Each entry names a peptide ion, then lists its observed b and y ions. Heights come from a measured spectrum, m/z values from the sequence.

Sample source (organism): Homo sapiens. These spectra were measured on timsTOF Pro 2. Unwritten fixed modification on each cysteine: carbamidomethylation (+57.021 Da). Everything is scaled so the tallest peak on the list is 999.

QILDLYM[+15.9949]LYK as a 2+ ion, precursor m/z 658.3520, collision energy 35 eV
310.18,957 = y2;570.30,712 = y4;733.36,622 = y5;846.44,999 = y6;
961.47,260 = y7;1074.55,441 = y8

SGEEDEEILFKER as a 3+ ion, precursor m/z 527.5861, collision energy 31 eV
304.16,406 = y2;346.71,403 = y5++;432.26,409 = y3;532.29,403 = y8++;
579.32,999 = y4;589.81,353 = y9++;647.22,235 = b6;654.33,554 = y10++;
692.41,285 = y5;718.85,282 = y11++;747.36,287 = y12++;776.26,482 = b7;
805.49,332 = y6;934.54,235 = y7

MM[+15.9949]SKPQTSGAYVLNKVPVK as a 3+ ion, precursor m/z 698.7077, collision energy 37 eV
343.23,999 = y3;366.12,252 = b3;442.30,128 = y4;448.80,630 = y8++;
482.71,357 = b9++;494.21,285 = b4;518.23,638 = b10++;530.33,417 = y9++;
570.40,299 = y5;591.26,700 = b5;594.36,273 = y11++;599.77,299 = b11++;
649.30,310 = b12++;684.44,266 = y6;688.40,413 = y13++;719.32,522 = b6;
797.52,543 = y7;800.96,225 = y15++;820.37,273 = b7;826.91,246 = b15++;
876.44,242 = b16++;896.59,254 = y8;907.40,138 = b8;908.52,161 = y17++;
964.42,54 = b9;982.04,303 = y18++;1035.46,149 = b10;1059.66,134 = y9;
1198.52,186 = b11;1297.59,78 = b12

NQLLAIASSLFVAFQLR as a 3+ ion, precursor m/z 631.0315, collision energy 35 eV
243.11,901 = b2;356.19,540 = b3;540.31,549 = b5;563.33,941 = y4;
634.37,811 = y5;653.40,688 = b6;724.44,999 = b7;733.44,835 = y6;
880.50,843 = y7;1080.62,934 = y9

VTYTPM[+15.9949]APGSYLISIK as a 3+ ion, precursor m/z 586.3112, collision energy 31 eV
260.20,999 = y2;347.23,513 = y3;460.31,865 = y4;465.23,517 = b4;
489.29,466 = y9++;709.32,616 = b6;880.51,790 = y8;977.57,241 = y9;
1048.60,766 = y10;1292.69,592 = y12

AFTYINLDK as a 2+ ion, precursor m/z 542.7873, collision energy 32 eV
219.11,483 = b2;320.16,579 = b3;375.22,104 = y3;489.27,341 = y4;
602.35,999 = y5;765.41,250 = y6;823.43,208 = b7;866.46,703 = y7;
938.46,724 = b8;1013.53,233 = y8

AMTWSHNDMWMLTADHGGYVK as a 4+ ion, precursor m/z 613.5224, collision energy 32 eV
246.18,632 = y2;304.13,301 = b3;388.19,545 = y7++;423.71,698 = y8++;
472.19,519 = b8++;474.23,458 = y9++;523.29,458 = y5;530.77,730 = y10++;
596.29,999 = y11++;630.75,647 = b10++;660.35,527 = y6;689.33,810 = y12++;
775.37,734 = y7;828.35,956 = b7;846.41,679 = y8;943.37,447 = b8;
947.46,276 = y9;981.44,458 = y17++;1060.54,254 = y10;1074.41,283 = b9

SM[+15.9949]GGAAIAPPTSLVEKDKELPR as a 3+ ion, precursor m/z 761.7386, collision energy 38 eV
235.07,189 = b2;272.17,95 = y2;292.10,76 = b3;349.12,118 = b4;
385.26,73 = y3;420.15,237 = b5;491.19,308 = b6;507.78,137 = y8++;
557.32,135 = y9++;604.28,239 = b7;642.39,341 = y5;657.37,116 = y11++;
675.31,100 = b8;707.90,115 = y12++;756.43,113 = y13++;757.42,194 = y6;
763.90,12 = b16++;772.37,115 = b9;804.95,999 = y14++;840.47,411 = y15++;
885.52,88 = y7;897.01,179 = y16++;932.53,439 = y17++;968.05,138 = y18++;
996.56,207 = y19++;1014.56,59 = y8;1025.07,392 = y20++;1098.59,51 = y21++;
1113.63,51 = y9;1170.58,42 = b13;1226.71,46 = y10;1313.74,51 = y11;
1511.84,113 = y13;1608.90,85 = y14

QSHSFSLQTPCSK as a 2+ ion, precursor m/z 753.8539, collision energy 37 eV
353.16,497 = b3;491.23,999 = y4;592.28,152 = y5;674.29,298 = b6;
720.33,528 = y6;787.37,429 = b7;833.42,162 = y7;915.43,348 = b8;
920.45,275 = y8;1016.48,58 = b9;1067.52,277 = y9;1154.55,261 = y10

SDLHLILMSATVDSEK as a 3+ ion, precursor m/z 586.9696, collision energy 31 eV
316.15,494 = b3;340.19,719 = b6++;363.19,383 = y3;375.19,543 = y7++;
396.73,601 = b7++;453.21,930 = b4;478.21,471 = y4;566.29,636 = b5;
577.28,421 = y5;678.33,444 = y6;679.38,999 = b6;749.37,402 = y7;
792.46,536 = b7;836.40,394 = y8;836.43,570 = y15++;923.50,50 = b8;
967.44,398 = y9;1010.53,264 = b9

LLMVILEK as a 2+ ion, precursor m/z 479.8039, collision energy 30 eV
276.16,570 = y2;389.24,452 = y3;457.28,118 = b4;502.32,557 = y4;
601.39,786 = y5;732.43,999 = y6;845.52,300 = y7

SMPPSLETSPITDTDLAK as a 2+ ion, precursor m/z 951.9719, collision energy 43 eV
547.31,623 = y5;742.34,808 = b7;843.39,999 = b8;930.42,477 = b9;
973.52,547 = y9;1027.48,770 = b10;1060.55,656 = y10;1241.61,433 = b12;
1403.73,477 = y13